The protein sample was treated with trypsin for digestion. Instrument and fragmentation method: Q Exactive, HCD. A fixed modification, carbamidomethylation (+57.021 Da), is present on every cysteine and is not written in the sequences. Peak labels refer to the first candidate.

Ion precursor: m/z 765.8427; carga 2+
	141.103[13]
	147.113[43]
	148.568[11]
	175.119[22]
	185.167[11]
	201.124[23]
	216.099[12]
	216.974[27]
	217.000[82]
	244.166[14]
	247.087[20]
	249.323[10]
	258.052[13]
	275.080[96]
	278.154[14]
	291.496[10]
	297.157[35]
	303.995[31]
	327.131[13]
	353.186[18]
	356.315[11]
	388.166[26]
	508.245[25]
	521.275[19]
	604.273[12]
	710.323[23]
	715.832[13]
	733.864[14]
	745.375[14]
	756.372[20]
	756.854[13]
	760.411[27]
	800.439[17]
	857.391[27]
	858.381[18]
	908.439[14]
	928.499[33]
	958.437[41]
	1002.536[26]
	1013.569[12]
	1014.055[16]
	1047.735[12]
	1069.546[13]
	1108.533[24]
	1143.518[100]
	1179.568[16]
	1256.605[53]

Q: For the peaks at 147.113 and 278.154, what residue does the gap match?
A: That is a gap of 131.041, so it matches methionine (M) (residue mass 131.040).

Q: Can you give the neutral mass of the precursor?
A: 1529.671 Da, found by subtracting 1.00728 from the m/z and multiplying the difference by 2.

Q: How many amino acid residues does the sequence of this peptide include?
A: Length: 13 residues.

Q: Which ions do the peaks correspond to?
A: 1143.52 is y10, 275.08 is b2, 1256.61 is y11, 147.11 is y1, 958.44 is y8, 857.39 is y7, 388.17 is b3, 508.25 is y4, 710.32 is y6, 247.09 is a2, 278.15 is y2, 258.05 is b2-17

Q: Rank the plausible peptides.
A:
#1 NCIGQTFAMTEMK | almost certain, 99%

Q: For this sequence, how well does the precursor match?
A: Compared with the calculated m/z (765.8411), the error amounts to +2.1 ppm.

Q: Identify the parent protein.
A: Phylloquinone omega-hydroxylase CYP4F2-like (LOC507615, A0AAA9S7M4), residues 507 to 519; number of other genes with the same peptide: 4.

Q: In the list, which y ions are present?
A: y1, y2, y4, y6, y7, y8, y10 and y11.

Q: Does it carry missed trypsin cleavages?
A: None.